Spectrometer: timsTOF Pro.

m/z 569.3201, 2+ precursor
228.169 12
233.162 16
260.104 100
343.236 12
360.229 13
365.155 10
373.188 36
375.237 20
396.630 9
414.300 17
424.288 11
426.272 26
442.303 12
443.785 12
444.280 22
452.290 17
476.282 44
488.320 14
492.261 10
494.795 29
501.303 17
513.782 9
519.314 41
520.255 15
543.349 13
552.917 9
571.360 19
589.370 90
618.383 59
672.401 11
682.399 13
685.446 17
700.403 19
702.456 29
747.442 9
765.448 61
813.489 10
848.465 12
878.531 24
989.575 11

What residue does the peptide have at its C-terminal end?
Glycine, i.e. G.

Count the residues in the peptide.
10 amino acid residues.

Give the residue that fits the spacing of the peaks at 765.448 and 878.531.
The residue matching the gap of 113.083 is leucine or isoleucine (L/I), residue mass 113.084.

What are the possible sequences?
#1 MQIFVKTLTG [99%]

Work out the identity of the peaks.
260.104 b2, 765.448 y7, 618.383 y6, 476.282 internal FVKT, 519.314 y5, 373.188 b3, 494.795 y9-18(2+), 878.531 y8, 444.280 internal KTLT, 375.237 internal FVK, 501.303 y5-18, 520.255 b4, 488.320 internal IFVK, 360.229 internal IFV, 442.303 internal VKTL, 228.169 internal VK, 848.465 b7, 989.575 y9-17, 492.261 a4, 747.442 y7-18